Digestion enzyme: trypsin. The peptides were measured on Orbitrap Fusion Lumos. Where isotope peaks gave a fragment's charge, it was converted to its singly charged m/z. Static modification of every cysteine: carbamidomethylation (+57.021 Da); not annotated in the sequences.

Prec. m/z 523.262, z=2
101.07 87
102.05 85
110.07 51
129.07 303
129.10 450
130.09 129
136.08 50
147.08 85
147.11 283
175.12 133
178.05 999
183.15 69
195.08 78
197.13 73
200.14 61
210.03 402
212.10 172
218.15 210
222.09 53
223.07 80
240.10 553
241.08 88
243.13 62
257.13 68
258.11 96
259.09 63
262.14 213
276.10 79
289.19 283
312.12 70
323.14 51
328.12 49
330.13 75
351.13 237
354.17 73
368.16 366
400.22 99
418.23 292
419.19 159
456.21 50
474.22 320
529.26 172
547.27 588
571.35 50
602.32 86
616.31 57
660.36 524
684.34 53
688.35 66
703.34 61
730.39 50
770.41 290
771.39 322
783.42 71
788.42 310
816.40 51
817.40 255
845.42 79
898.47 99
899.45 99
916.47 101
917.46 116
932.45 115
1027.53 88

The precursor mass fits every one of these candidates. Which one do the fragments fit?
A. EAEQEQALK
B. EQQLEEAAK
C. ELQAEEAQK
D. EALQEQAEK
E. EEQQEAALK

Option B.

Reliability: 0.99
Fragment ions: {"101.07": "imm. Q", "102.05": "a1", "129.10": "y1-H2O", "130.09": "y1-NH3", "147.11": "y1", "200.14": "y2-H2O", "218.15": "y2", "240.10": "b2-H2O", "241.08": "b2-NH3", "243.13": "LE internal", "257.13": "QQ internal", "258.11": "b2", "259.09": "EE internal", "289.19": "y3", "312.12": "EEA-H2O internal", "330.13": "EEA internal", "368.16": "b3-H2O", "400.22": "y4-H2O", "418.23": "y4", "529.26": "y5-H2O", "547.27": "y5", "660.36": "y6", "770.41": "y7-H2O", "771.39": "y7-NH3", "788.42": "y7", "898.47": "y8-H2O", "899.45": "y8-NH3"}